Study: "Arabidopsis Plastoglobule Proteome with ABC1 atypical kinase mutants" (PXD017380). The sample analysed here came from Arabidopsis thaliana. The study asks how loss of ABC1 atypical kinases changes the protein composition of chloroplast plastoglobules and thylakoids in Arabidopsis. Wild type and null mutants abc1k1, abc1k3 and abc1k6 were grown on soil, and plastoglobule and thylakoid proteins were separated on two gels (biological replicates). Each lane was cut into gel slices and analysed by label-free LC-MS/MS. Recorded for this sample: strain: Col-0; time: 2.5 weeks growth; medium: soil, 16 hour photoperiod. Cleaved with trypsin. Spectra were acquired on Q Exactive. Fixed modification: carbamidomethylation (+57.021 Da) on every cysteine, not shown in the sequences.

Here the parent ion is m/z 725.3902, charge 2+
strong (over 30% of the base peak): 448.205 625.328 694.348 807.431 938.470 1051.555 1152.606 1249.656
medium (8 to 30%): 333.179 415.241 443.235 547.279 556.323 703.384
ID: SIPTIMIFVN(deam)GEK (near certain)
Chemical formula: C66H108N14O20S
Theoretical neutral mass: 1448.7585 Da
Precursor mass error: +5.1 ppm
Matched intensity: 96%
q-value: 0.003
Peak identities:
mz,ion
333.179,y3
443.235,PTIM internal
448.205,y4
547.279,y5
556.323,PTIMI internal
625.328,y11++
694.348,y6
807.431,y7
938.470,y8
1051.555,y9
1152.606,y10
1249.656,y11